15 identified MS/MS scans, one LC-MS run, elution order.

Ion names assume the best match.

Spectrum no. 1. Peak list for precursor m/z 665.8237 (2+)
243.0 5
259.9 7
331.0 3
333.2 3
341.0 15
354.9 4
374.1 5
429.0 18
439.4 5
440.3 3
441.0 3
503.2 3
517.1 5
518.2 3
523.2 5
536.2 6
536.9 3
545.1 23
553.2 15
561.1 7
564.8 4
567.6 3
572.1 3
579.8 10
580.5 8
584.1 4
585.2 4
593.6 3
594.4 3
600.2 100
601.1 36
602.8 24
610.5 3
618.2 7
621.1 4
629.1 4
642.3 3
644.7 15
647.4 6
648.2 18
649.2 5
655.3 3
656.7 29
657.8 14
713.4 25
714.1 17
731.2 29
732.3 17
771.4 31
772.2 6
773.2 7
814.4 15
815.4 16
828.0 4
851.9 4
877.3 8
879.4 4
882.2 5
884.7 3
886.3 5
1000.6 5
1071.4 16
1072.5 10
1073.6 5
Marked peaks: 374.1 (y3 +AQR), 503.2 (y4 +E), 600.2 (y5 +P), 713.4 (y6 +L), 814.4 (y7 +T), 1071.4 (y10 +ADA), 517.1 (b5), 618.2 (b6 +T), 731.2 (b7 +L), 243.0 (b2-NH3), 429.0 (b4-NH3), 656.7 (parent-H2O++), 601.1 (y5 M+1), 732.3 (b7 M+1), 1072.5 (y10 M+1)
Sequence: MQADATLPEAQR
Confidence in the match: firm
Chemical formula: C54H91N17O20S
Residues whose order the peaks leave open: M1-Q2, A3-A5, A10-R12

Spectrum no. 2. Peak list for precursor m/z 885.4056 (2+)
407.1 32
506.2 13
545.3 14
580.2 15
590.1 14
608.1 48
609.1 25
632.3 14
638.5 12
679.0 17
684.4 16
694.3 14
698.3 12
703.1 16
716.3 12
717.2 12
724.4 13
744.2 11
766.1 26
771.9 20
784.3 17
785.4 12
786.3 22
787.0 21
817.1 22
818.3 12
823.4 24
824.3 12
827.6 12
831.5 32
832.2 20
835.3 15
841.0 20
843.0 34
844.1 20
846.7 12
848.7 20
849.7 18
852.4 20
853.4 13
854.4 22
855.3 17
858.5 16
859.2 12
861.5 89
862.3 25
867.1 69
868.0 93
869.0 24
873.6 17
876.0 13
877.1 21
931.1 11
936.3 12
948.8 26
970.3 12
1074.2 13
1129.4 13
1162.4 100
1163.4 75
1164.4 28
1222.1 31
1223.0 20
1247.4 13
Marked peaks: 545.3 (y4), 716.3 (b5-NH3), 632.3 (b4 or y5)
Sequence: RWEC(+57.02)TEFESRDVR
Confidence in the match: good
Chemical formula: C74H112N24O25S
Residues whose order the peaks leave open: R1-S9, R10-R13

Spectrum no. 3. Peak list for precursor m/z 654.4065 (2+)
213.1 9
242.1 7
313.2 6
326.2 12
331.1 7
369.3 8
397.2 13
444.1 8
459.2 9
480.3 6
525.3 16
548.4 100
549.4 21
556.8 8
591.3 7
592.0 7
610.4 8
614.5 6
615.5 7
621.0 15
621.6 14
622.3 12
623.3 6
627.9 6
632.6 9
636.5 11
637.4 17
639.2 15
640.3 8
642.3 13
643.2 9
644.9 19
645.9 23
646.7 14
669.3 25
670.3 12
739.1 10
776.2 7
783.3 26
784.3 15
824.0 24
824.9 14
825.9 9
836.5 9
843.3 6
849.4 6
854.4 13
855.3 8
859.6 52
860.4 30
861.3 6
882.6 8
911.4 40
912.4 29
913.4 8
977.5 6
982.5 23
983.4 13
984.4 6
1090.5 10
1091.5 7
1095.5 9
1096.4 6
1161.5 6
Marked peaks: 331.1 (y3 +IAK), 459.2 (y4 +Q), 669.3 (y6 +PI), 783.3 (y7 +N), 854.4 (y8 +A), 911.4 (y9 +G), 982.5 (y10 +A), 1095.5 (y11 +L), 548.4 (y11++), 213.1 (b2 +IV), 326.2 (b3 +L), 397.2 (b4 +A), 525.3 (b6 +GA), 639.2 (b7 +N), 849.4 (b9 +PI), 977.5 (b10 +Q), 1090.5 (b11 +I), 1161.5 (b12 +A), 313.2 (y3-H2O), 622.3 (b7-NH3), 369.3 (a4), 623.3 (b7-NH3 M+1), 640.3 (b7 M+1), 670.3 (y6 M+1), 784.3 (y7 M+1), 855.3 (y8 M+1), 912.4 (y9 M+1), 983.4 (y10 M+1), 1091.5 (b11 M+1), 1096.4 (y11 M+1)
Sequence: IVLAGANPIQIAK
Confidence in the match: firm
Chemical formula: C60H106N16O16
Residues whose order the peaks leave open: I1-V2, P8-I9

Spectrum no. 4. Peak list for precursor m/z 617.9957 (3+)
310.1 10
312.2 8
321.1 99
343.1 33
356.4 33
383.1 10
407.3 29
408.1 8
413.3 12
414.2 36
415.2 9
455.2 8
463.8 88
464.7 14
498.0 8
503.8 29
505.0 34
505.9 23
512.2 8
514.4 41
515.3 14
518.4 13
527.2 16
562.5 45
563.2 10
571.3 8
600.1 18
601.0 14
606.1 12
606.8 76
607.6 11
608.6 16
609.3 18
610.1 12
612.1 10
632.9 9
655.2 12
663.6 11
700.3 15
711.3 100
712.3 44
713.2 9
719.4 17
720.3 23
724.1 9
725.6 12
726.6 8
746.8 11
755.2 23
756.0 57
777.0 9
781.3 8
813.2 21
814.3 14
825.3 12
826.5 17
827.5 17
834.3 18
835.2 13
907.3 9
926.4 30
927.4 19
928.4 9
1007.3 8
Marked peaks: 343.1 (y3 +PAR), 414.2 (y4 +A), 527.2 (y5 +L), 711.3 (y7 +PS), 356.4 (y7++), 825.3 (y8 +N), 413.3 (y8++), 700.3 (b6), 813.2 (b7 +I), 407.3 (b7++), 514.4 (b9++ +IT), 571.3 (b10++ +N), 755.2 (b14++), 463.8 (y9++ or b8++), 926.4 (y9 or b8), 612.1 (parent-H2O+++), 415.2 (y4 M+1), 712.3 (y7 M+1), 814.3 (b7 M+1)
Sequence: HGDYINIITNPSLAPAR
Confidence in the match: firm
Chemical formula: C82H130N24O25
Residues whose order the peaks leave open: H1-N6, I8-T9, P11-S12, P15-R17

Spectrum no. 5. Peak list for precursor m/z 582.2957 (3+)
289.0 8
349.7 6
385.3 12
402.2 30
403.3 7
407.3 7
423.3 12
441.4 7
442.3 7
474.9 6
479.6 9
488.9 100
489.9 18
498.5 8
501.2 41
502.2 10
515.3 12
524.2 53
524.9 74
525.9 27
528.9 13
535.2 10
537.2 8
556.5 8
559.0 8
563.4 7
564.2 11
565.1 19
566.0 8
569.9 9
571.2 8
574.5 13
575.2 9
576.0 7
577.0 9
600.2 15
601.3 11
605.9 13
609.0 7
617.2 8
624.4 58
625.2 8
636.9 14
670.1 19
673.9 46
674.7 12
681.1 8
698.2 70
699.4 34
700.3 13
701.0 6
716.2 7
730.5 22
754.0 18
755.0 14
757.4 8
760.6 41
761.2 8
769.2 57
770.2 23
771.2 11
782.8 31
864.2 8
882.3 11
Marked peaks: 407.3 (y4), 535.2 (y5 +K), 698.2 (y6 +Y), 769.2 (y7 +A), 385.3 (y7++), 882.3 (y8 +I), 559.0 (y10++ +SF), 716.2 (b6), 488.9 (b8++ +FI), 524.2 (b9++ +A), 605.9 (b10++ +Y), 670.1 (b11++ +K), 754.0 (b13++ +PA), 782.8 (b14++ +G), 515.3 (y9++ or b9-H2O++), 699.4 (y6 M+1), 770.2 (y7 M+1)
Sequence: QVQC(+57.02)ISFIAYKPAGY
Confidence in the match: firm
Chemical formula: C81H121N19O22S
Residues whose order the peaks leave open: Q1-I5, P12-A13

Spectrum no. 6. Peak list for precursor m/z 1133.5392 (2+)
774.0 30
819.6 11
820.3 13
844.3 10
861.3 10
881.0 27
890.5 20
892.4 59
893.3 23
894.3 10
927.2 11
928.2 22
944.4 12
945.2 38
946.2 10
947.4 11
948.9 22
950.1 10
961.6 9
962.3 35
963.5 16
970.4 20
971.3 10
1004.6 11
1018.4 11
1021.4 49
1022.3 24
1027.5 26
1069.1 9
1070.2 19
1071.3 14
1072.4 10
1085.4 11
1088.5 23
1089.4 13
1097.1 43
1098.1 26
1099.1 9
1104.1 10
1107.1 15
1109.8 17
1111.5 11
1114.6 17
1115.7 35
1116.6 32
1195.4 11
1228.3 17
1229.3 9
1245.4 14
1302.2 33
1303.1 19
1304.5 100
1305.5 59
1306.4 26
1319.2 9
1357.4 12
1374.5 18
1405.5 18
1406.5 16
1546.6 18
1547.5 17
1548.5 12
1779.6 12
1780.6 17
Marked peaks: 892.4 (y8), 1021.4 (y9 +E), 1304.5 (y12 +PSV), 1405.5 (y13 +T), 1779.6 (y16 +PYN), 890.5 (y16++), 970.4 (y17++ +C(+57.02)), 1027.5 (y18++ +N), 861.3 (b7), 962.3 (b8 +T), 1245.4 (b11 +PSV), 1374.5 (b12 +E), 844.3 (b7-NH3), 944.4 (b8-H2O), 945.2 (b8-NH3), 1357.4 (b12-NH3), 893.3 (y8 M+1), 946.2 (b8-NH3 M+1), 963.5 (b8 M+1), 1022.3 (y9 M+1), 1305.5 (y12 M+1), 1406.5 (y13 M+1)
Sequence: VLNC(+57.02)PYNTPSVEPDDLFSAK
Confidence in the match: good
Chemical formula: C100H152N24O34S
Residues whose order the peaks leave open: V1-L2, P5-N7, P9-V11, P13-K20

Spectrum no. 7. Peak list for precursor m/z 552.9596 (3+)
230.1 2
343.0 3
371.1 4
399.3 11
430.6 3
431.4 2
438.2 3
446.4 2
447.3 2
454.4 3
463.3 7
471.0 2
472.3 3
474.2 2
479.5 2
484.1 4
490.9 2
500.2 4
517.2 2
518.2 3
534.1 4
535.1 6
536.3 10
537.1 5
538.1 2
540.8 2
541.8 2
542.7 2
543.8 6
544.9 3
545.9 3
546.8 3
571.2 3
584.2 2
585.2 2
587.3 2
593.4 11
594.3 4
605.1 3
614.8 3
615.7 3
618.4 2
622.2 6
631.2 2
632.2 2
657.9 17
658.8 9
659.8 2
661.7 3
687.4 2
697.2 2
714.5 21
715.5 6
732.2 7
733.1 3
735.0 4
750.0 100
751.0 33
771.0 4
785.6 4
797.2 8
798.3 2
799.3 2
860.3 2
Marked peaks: 438.2 (y4), 797.2 (y7 +PFD), 399.3 (y7++), 463.3 (y8++ +K), 593.4 (y10++ +IF), 657.9 (y11++ +E), 714.5 (y12++ +L), 750.0 (y13++ +A), 785.6 (y14++ +A), 230.1 (b3 +SAA), 472.3 (b5 +LE), 585.2 (b6 +I), 536.3 (y5-NH3), 537.1 (y5-NH3 M+1), 798.3 (y7 M+1)
Sequence: SAALEIFKPFDGSFK
Confidence in the match: firm
Chemical formula: C79H117N17O22
Residues whose order the peaks leave open: P9-D11, G12-K15

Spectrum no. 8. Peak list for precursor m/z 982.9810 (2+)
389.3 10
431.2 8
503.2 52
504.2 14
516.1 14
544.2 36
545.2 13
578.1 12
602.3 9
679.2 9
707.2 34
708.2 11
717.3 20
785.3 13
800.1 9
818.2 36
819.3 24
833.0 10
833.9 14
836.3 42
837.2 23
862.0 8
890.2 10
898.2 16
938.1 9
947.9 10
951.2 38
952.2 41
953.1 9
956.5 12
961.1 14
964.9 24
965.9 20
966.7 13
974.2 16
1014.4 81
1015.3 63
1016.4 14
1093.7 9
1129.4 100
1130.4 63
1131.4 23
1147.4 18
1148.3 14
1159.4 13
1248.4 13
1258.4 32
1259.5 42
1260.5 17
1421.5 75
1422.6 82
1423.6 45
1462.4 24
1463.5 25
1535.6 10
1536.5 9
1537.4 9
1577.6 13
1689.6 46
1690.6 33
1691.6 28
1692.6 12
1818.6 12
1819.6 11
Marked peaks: 503.2 (y4), 602.3 (y5 +V), 717.3 (y6 +D), 1014.4 (y9 +PVT), 1129.4 (y10 +D), 1258.4 (y11 +E), 1421.5 (y12 +Y), 431.2 (b4), 544.2 (b5 +I), 707.2 (b6 +Y), 836.3 (b7 +E), 951.2 (b8 +D), 1147.4 (b10 +PV), 1248.4 (b11 +T), 1462.4 (b13 +DV), 1689.6 (b15 +NI), 1818.6 (b16 +E), 516.1 (a5), 679.2 (a6), 818.2 (y7 or b7-H2O), 504.2 (y4 M+1), 545.2 (b5 M+1), 708.2 (b6 M+1), 837.2 (b7 M+1), 1015.3 (y9 M+1), 1130.4 (y10 M+1), 1148.3 (b10 M+1), 1422.6 (y12 M+1), 1463.5 (b13 M+1), 1690.6 (b15 M+1), 1819.6 (b16 M+1)
Sequence: GIEMIYEDPVTDVNIEK
Confidence in the match: firm
Chemical formula: C86H137N19O31S
Residues whose order the peaks leave open: G1-M4, P9-V10, N14-I15

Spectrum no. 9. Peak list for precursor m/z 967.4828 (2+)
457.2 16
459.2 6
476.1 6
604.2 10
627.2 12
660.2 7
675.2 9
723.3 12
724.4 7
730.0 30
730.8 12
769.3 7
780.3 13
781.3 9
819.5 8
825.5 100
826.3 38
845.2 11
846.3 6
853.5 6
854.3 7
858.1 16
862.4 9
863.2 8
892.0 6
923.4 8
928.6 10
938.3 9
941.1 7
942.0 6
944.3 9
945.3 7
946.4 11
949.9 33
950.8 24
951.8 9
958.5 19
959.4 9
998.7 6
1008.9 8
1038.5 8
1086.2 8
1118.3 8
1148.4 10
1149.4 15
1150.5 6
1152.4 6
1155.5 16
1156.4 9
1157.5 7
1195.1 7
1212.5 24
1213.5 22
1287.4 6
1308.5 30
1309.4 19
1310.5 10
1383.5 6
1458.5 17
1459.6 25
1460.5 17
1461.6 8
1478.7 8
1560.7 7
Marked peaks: 660.2 (y4), 1148.4 (y9), 1458.5 (y12 +PNV), 730.0 (y12++), 780.3 (y13++ +T), 476.1 (b4), 457.2 (y3-NH3), 459.2 (b4-NH3), 769.3 (b7-NH3), 944.3 (y7-H2O or a9), 958.5 (parent-H2O++)
Sequence: QVFTPNVDATNSWLWR
Confidence in the match: good
Chemical formula: C89H128N24O25
Residues whose order the peaks leave open: Q1-F3, P5-V7, D8-S12, W13-R16

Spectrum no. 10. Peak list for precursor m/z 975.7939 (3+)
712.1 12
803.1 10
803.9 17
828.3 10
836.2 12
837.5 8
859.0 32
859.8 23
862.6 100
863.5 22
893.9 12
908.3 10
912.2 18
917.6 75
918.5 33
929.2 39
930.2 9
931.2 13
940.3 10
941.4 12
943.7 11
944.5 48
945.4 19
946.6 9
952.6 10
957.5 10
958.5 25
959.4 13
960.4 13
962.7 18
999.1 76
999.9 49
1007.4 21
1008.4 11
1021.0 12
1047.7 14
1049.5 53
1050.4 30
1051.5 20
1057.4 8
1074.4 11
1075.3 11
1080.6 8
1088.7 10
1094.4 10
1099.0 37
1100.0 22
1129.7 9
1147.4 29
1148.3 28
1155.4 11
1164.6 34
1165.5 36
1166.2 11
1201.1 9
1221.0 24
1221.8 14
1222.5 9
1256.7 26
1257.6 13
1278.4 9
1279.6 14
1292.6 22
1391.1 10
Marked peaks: 999.1 (y17++), 1049.5 (y18++ +T), 1099.0 (y19++ +V), 1164.6 (y20++ +M), 1221.0 (y21++ +L), 1256.7 (y22++ +A), 836.2 (b16++), 917.6 (y16++ or b17++)
Sequence: DNLAALMVTYPSTHGVYEEGIDEIC(+57.02)K
Confidence in the match: good
Chemical formula: C127H197N31O44S2
Residues whose order the peaks leave open: D1-A4, Y10-V16, Y17-K26

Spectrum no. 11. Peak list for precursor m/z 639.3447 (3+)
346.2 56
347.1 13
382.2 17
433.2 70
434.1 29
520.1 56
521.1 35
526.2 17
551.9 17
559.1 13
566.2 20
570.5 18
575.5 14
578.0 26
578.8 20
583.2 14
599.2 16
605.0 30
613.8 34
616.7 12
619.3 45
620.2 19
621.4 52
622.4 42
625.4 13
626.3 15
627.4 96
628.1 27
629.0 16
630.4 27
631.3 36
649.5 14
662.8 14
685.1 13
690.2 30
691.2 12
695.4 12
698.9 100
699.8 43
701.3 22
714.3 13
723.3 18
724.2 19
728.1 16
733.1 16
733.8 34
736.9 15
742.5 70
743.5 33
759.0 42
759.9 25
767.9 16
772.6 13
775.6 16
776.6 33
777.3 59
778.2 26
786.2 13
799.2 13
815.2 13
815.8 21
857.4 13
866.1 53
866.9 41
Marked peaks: 346.2 (y3 +GNR), 433.2 (y4 +S), 520.1 (y5 +S), 619.3 (y6 +V), 690.2 (y7 +A), 777.3 (y8 +S), 723.3 (y16++), 759.0 (y17++ +A), 866.1 (y19++ +TI), 599.2 (b7), 570.5 (b13++), 613.8 (b14++ +S), 649.5 (b15++ +A), 698.9 (b16++ +V), 742.5 (b17++ +S), 382.2 (b4-H2O), 620.2 (y6 M+1), 691.2 (y7 M+1), 778.2 (y8 M+1)
Sequence: NATIAGALSGAIVSAVSSGNR
Confidence in the match: firm
Chemical formula: C79H138N26O29
Residues whose order the peaks leave open: N1-A2, T3-I4, G6-A7, L8-V13, G19-R21

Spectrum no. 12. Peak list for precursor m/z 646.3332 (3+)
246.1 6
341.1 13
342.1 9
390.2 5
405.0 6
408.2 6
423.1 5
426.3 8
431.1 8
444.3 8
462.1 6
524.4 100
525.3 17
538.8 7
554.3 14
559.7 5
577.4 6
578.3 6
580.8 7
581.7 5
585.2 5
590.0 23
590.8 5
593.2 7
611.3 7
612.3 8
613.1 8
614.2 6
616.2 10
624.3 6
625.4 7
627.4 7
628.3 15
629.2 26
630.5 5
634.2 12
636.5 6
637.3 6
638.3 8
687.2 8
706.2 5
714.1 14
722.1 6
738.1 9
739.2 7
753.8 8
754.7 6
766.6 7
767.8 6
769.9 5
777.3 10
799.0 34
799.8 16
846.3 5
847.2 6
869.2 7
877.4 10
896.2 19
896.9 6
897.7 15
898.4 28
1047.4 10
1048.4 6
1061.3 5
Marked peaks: 246.1 (y2 +VK), 431.1 (y4 +GQ), 706.2 (y6 +QM(+15.99)), 777.3 (y7 +A), 612.3 (y11++), 898.4 (y16++), 405.0 (b4), 714.1 (b7 +PLV), 1061.3 (b10 +AEF), 580.8 (b11++ +V), 616.2 (b12++ +A), 753.8 (b14++ +QM(+15.99)), 846.3 (b16++ +GQ), 896.2 (b17++ +V)
Sequence: AAFDPLVAEFVAQM(+15.99)GQVK
Confidence in the match: good
Chemical formula: C88H137N21O26S
Residues whose order the peaks leave open: F3-D4, P5-V7, A8-F10, Q13-M14, G15-Q16

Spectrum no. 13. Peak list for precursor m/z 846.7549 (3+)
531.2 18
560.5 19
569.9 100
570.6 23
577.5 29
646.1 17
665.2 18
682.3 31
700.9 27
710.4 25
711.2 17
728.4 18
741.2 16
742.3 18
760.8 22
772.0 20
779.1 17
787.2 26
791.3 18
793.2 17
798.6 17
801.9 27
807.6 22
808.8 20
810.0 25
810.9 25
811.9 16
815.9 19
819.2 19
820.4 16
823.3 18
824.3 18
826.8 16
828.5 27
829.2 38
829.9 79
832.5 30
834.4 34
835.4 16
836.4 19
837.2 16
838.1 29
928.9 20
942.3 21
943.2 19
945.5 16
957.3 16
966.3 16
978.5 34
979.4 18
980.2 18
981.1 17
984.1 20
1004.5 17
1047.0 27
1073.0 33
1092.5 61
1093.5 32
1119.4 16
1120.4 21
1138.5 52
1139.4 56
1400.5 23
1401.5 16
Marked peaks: 531.2 (y4), 942.3 (y7 +YFT), 1138.5 (y9 +PV), 569.9 (y9++), 791.3 (y13++), 928.9 (y15++ +DC(+57.02)), 978.5 (y16++ +V), 682.3 (b7), 957.3 (b9 +DC(+57.02)), 1400.5 (b13), 700.9 (b13++), 1004.5 (b18++), 665.2 (b7-NH3), 1401.5 (b13 M+1)
Sequence: NLNAAVVDC(+57.02)C(+57.02)IGIPVYFTDLQR
Confidence in the match: good
Chemical formula: C111H176N30O34S2
Residues whose order the peaks leave open: N1-V6, D8-C9, C10-I13, P14-V15, Y16-T18, D19-R22

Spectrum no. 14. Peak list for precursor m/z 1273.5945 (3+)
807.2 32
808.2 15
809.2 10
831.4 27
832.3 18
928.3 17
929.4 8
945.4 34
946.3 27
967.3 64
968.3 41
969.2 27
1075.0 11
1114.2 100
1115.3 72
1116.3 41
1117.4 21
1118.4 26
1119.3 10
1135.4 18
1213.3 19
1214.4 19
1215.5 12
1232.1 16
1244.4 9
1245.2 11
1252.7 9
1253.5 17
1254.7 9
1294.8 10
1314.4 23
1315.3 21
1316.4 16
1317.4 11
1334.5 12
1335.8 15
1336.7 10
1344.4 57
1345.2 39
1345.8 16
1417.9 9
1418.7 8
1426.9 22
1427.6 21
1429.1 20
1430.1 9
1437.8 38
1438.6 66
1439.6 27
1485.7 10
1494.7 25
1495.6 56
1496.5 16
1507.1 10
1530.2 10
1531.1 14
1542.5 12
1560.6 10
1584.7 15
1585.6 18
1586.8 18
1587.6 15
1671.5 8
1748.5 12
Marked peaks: 807.2 (y7), 967.3 (y8 +C(+57.02)), 1114.2 (y9 +F), 1213.3 (y10 +V), 1314.4 (y11 +T), 1118.4 (y20++), 1437.8 (y26++), 1494.7 (y27++ +N), 1530.2 (y28++ +A), 831.4 (b8), 945.4 (b9 +N), 1584.7 (b15), 1075.0 (b20++), 1253.5 (b24++), 1426.9 (b27++ +TVF), 1507.1 (b28++ +C(+57.02)), 1344.4 (b26-H2O++), 808.2 (y7 M+1), 832.3 (b8 M+1), 968.3 (y8 M+1), 1115.3 (y9 M+1), 1315.3 (y11 M+1), 1585.6 (b15 M+1)
Sequence: VFADTLLANPDAENIYTSNVEGGLTVFC(+57.02)PMDDAMK
Confidence in the match: good
Chemical formula: C166H256N40O57S3
Residues whose order the peaks leave open: V1-L7, P10-I15, Y16-V20, E21-L24, P29-K35

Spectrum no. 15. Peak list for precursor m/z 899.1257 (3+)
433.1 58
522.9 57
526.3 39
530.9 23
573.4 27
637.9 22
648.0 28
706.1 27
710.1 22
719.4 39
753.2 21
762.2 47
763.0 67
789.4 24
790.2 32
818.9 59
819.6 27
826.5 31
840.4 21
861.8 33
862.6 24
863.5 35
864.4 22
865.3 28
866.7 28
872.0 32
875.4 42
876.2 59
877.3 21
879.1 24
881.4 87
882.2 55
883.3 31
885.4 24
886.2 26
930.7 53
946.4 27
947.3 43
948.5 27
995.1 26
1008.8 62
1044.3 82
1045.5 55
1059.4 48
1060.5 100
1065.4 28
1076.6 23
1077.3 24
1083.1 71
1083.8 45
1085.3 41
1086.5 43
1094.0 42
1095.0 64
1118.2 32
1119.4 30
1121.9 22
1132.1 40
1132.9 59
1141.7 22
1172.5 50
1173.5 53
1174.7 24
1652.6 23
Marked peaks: 947.3 (y9), 1044.3 (y10 +P), 573.4 (y11++ +T), 762.2 (y15++), 818.9 (y16++ +I), 1085.3 (y21++), 526.3 (b5), 1059.4 (b10), 1172.5 (b11 +I), 826.5 (b16++), 995.1 (y20-H2O++), 1076.6 (y21-H2O++), 875.4 (b8 or y17++), 946.4 (b9 or y19++), 1045.5 (y10 M+1)
Sequence: AIDLLYDAALISSGFTPENPAQFGGK
Confidence in the match: good
Chemical formula: C123H187N29O39
Residues whose order the peaks leave open: A1-L5, Y6-L10, S12-F15, E18-K26

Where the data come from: Cleavage enzyme: trypsin. Fragmentation was done with CID. Fragment masses are of low resolution, good to about 0.5 m/z.